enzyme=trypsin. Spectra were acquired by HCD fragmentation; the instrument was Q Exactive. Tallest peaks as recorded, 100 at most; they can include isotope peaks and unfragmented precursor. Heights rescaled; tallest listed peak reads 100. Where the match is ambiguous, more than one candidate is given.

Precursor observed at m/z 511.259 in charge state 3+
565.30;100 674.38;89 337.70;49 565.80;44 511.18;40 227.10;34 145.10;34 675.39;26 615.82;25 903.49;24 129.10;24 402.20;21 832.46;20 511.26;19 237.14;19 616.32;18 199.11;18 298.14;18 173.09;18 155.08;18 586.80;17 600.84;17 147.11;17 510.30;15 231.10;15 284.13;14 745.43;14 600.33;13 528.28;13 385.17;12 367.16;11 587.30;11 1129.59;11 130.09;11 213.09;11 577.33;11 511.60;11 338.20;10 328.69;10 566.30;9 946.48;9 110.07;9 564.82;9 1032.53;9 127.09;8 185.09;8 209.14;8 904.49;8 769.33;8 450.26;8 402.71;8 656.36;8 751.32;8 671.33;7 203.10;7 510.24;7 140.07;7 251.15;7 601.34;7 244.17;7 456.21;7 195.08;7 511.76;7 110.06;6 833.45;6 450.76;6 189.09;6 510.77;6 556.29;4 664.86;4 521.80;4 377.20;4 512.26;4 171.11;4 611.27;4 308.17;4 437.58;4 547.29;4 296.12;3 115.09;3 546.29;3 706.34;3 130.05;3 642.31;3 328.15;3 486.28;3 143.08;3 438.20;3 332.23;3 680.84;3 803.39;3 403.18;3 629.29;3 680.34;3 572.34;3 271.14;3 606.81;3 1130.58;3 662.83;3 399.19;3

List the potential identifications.
ATETPEASAPGTSGKK
Match confidence: 99%

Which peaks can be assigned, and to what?
129.10 y1-H2O, 130.09 y1-NH3, 145.10 a2, 147.11 y1, 155.08 b2-H2O, 171.11 internal TP-CO, 173.09 b2, 189.09 internal TS, 199.11 internal TP, 203.10 internal TE-CO, 213.09 internal TE-H2O, 227.10 internal PE, 231.10 internal TE, 284.13 b3-H2O, 298.14 internal PEA, 328.15 internal ETP, 328.69 y7-H2O^2+, 332.23 y3, 337.70 y7^2+, 338.20 y7^2+ iso1, 385.17 b4-H2O, 399.19 internal TPEA, 403.18 b4, 456.21 internal PEASA, 511.26 prec^3+, 528.28 internal PGTSGK, 556.29 y12-H2O^2+, 565.30 y12^2+, 565.80 y12^2+ iso1, 566.30 y12^2+ iso2, 577.33 y6, 606.81 y13-H2O^2+, 611.27 b6-H2O, 615.82 y13^2+, 616.32 y13^2+ iso1, 671.33 y14-H2O^2+, 674.38 y7, 675.39 y7 iso1, 680.34 y14^2+, 680.84 y14^2+ iso1, 832.46 y9, 903.49 y10, 904.49 y10 iso1, 1032.53 y11, 1129.59 y12, 1130.58 y12 iso1

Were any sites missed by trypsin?
missed=1; after K15.

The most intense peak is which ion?
Ion y12^2+ is the peak at m/z 565.30: the last 12 residues (PEASAPGTSGKK), charge 2+.

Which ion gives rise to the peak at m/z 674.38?
The ion y7 gives the peak at m/z 674.38; it corresponds to the last 7 residues (PGTSGKK), charge 1+.